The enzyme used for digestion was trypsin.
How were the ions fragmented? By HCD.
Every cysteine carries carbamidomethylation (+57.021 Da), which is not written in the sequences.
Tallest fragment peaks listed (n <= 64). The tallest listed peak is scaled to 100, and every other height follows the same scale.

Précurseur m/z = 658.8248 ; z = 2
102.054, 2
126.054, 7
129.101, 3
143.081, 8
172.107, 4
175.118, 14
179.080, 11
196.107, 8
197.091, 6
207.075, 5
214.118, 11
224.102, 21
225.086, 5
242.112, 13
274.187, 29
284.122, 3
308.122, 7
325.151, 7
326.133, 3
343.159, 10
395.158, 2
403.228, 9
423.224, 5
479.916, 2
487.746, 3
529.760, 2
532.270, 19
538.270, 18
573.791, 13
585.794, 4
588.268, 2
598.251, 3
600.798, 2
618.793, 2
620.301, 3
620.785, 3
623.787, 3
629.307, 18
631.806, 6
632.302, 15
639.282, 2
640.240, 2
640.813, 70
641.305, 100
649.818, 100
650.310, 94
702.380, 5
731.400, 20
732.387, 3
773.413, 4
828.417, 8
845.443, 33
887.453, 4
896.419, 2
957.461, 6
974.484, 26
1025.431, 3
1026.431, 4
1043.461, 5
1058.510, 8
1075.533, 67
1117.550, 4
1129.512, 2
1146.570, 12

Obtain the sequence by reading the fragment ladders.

The precursor's neutral mass is 1315.635 Da, given m/z 658.8248 and charge 2+.

y-ion ladder, read starting at the C-terminus, from H2O plus a proton (19.018):
y1 175.118: +156.100 = R
y2 274.187: +99.069 = V
y3 403.228: +129.041 = E
y4 532.270: +129.042 = E
y6 731.400: +199.130 = tentatively A + K, order unknown
y7 845.443: +114.043 = N
y8 974.484: +129.041 = E
y9 1075.533: +101.049 = T
y10 1146.570: +71.037 = A
Last y ion to MH+: 170.07 = Q with the terminal +42.01

b series, N-terminal end first, starting from the mass of a proton (1.007):
b? 242.112: +241.105 = a gap (residues unknown)
b? 343.159: +101.047 = T
b? 1043.461: +700.302 = a gap (residues unknown)
From the final b ion to the whole peptide (MH+ minus water): 255.17 = tentatively R + V, order unknown

These steps get as far as [+42.0106]-QATEN(199.130 Da)EEVR, leaving the gaps open.

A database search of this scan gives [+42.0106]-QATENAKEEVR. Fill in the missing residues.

199.130 = AK (calculated 199.132)
Peptide mass: 1315.637 Da (calculated).

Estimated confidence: 0.99
Explained peaks:
prec-H2O²⁺: 649.818
prec-NH3²⁺: 650.310
y9: 1075.533
y7: 845.443
y2: 274.187
y8: 974.484
b2-H2O: 224.102
y6: 731.400
y4: 532.270
y9²⁺: 538.270
y1: 175.118
y10²⁺: 573.791
b2: 242.112
y10: 1146.570
a2: 214.118
b3: 343.159
y3: 403.228
y9-NH3: 1058.510
y7-NH3: 828.417
a1: 143.081
b3-H2O: 325.151
y8-NH3: 957.461
b9: 1043.461
b2-NH3: 225.086
y7²⁺: 423.224
b9-NH3: 1026.431
b3-NH3: 326.133
y8²⁺: 487.746
y9-NH3²⁺: 529.760
imm. E: 102.054